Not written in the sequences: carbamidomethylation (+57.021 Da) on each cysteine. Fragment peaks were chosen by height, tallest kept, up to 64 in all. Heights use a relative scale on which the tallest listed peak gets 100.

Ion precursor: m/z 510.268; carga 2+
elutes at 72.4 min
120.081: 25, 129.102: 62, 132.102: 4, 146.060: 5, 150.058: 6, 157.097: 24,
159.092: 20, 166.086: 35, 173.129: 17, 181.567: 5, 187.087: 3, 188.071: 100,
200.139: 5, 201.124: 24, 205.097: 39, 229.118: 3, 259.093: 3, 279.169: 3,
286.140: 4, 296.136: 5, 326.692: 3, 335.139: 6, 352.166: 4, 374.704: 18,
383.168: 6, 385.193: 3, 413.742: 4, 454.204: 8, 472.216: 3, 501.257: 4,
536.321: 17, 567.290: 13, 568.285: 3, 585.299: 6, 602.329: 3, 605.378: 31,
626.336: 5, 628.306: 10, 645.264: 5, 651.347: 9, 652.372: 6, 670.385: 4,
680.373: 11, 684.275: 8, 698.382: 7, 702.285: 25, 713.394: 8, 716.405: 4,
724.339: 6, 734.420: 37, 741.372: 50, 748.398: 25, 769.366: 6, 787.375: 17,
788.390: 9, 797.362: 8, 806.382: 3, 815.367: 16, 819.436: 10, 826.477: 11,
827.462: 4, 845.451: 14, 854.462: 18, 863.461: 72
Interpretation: NNRLQDLF [leaning] / RDPDTRLF [doubtful]
Precursor neutral mass: 1018.521 Da
Peak assignments for the first candidate: 120.081: immonium F | 166.086: y1 | 279.169: y2 | 385.193: b3 | 501.257: precursor-H2O^2+ | 626.336: b5 | 724.339: b6-NH3 | 741.372: b6 | 854.462: b7

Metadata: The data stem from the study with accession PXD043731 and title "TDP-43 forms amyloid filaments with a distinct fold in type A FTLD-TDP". Taxon: Homo sapiens. The protease used was chymotrypsin. MS/MS on Orbitrap Eclipse, fragmentation by HCD.